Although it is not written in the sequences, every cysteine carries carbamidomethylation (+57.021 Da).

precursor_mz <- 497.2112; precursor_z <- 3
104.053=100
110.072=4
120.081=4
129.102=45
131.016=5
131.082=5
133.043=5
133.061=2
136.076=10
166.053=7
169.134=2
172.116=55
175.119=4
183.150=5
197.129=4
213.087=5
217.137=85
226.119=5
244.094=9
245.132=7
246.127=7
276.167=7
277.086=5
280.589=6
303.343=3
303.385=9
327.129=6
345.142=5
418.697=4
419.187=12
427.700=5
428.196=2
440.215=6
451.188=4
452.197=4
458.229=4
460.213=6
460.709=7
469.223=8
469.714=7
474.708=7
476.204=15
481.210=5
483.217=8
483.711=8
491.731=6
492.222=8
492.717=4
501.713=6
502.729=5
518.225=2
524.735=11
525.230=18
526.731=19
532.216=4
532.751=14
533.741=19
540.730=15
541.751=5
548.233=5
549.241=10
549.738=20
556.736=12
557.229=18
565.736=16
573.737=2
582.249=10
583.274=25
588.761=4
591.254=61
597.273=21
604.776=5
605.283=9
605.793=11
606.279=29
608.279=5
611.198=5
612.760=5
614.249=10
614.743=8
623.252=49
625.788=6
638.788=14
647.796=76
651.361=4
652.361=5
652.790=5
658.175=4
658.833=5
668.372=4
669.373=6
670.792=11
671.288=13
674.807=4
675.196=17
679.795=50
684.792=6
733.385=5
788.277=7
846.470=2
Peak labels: -
Peptide call: no peptide assigned
Neutral mass: 1488.612 Da

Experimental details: Source organism: Homo sapiens. The sample: material: cell-derived xenograft tumor; extract: HA-agarose immunoprecipitate, tryptic digest. Cleaved with trypsin. Acquisition details: instrument Q Exactive HF, fragmentation HCD.